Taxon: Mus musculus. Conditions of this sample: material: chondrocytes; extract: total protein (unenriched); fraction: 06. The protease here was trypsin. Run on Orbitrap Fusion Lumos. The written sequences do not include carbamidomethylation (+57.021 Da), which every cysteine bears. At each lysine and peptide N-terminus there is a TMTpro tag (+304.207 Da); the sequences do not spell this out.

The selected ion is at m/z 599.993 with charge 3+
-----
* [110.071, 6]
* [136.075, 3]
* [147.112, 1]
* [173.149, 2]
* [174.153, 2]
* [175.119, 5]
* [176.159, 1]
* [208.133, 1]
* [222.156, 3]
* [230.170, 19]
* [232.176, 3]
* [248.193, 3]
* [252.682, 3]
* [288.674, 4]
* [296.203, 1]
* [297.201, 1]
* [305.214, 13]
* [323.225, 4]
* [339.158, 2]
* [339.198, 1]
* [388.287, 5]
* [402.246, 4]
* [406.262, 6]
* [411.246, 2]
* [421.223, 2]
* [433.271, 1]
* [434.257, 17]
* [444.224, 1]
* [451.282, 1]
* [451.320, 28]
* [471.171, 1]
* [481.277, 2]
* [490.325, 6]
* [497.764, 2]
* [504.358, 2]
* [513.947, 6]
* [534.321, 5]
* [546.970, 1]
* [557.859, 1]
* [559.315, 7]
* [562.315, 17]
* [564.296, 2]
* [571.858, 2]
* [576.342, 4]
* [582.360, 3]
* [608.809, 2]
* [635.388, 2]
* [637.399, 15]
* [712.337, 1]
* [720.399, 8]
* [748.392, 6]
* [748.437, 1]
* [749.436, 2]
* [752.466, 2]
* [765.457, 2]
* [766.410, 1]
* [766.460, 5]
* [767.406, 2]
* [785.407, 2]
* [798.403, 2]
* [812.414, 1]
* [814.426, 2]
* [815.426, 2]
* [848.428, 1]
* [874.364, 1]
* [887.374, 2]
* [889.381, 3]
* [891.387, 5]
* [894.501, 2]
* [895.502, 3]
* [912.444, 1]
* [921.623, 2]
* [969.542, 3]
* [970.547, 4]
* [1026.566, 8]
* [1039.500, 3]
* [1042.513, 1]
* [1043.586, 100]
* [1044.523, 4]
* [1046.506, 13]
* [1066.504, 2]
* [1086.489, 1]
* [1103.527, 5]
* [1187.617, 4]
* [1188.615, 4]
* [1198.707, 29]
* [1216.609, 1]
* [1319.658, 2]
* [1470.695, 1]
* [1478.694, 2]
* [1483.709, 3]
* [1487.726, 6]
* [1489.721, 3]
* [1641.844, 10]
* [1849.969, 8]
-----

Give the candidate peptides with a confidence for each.
RDPEEDGLMK
Estimated probability: 99%

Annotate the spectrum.
288.674 (b(2)^2); 305.214 (intact tag); 451.320 (y(1)); 559.315 (b(2)-NH3); 576.342 (b(2)); 582.360 (y(2)); 608.809 (b(8)^2); 752.466 (y(4)); 785.407 (b(4)-NH3); 1046.506 (b(6)); 1103.527 (b(7)); 1188.615 (a(8)); 1216.609 (b(8))

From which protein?
Cohesin subunit SA-2 (Stag2, O35638), residues 440 to 449.